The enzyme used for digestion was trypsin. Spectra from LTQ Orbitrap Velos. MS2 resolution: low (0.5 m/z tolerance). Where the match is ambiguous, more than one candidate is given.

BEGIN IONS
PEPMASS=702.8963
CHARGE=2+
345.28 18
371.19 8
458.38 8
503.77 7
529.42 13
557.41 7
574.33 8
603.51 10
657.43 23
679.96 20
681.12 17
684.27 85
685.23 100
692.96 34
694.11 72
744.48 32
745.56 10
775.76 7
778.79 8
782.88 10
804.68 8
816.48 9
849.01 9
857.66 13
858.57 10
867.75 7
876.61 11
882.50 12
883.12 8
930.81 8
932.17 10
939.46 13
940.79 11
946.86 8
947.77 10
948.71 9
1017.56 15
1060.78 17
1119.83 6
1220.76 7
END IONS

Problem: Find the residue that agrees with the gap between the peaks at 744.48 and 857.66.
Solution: A difference of 113.18 is observed; it matches leucine or isoleucine (L/I), residue mass 113.08.

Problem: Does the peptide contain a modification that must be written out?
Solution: No, none to report.

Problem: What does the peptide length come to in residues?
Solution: The peptide has 13 residues.

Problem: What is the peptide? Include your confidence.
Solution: IATDFISQALGLR
ID confidence: 99%

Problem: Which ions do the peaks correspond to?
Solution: 345.28 = y3 | 458.38 = y4 | 529.42 = y5 | 657.43 = y6 | 694.11 = precursor-18^2 | 744.48 = y7 | 745.56 = y7 isotope | 857.66 = y8 | 876.61 = b8 | 947.77 = b9 | 1060.78 = b10 | 1119.83 = y10 | 1220.76 = y11